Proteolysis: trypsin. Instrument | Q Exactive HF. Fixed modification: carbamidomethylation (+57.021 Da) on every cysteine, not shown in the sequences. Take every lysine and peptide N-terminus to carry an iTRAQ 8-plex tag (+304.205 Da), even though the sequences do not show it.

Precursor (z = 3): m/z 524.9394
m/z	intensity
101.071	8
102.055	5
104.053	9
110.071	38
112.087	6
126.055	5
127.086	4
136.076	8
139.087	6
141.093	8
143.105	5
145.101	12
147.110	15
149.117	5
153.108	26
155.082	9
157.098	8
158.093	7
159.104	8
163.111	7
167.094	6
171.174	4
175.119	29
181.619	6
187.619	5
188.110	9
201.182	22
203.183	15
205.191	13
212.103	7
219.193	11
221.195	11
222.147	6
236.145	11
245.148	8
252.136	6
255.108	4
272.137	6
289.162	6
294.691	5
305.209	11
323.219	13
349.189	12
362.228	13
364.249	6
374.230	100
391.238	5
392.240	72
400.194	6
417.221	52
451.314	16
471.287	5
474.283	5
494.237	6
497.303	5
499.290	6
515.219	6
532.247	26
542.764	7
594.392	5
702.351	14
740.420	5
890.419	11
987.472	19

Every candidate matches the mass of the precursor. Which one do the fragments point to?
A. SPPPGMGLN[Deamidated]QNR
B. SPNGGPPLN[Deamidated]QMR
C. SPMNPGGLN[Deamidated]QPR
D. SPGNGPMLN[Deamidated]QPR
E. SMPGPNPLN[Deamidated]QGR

Choice A (SPPPGMGLN[Deamidated]QNR).

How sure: high
Ions assigned:
  175.119 y1
  289.162 y2
  417.221 y3
  532.247 y4
  702.351 y6
  890.419 y8
  987.472 y9
  494.237 y9^2
  542.764 y10^2
  392.240 b1
  740.420 b5
  158.093 y1-NH3
  272.137 y2-NH3
  400.194 y3-NH3
  515.219 y4-NH3
  471.287 b2-H2O
  364.249 a1
  252.136 PPG internal
  349.189 PPPG internal
  101.071 immonium Q
  104.053 immonium M
  112.087 immonium R-NH3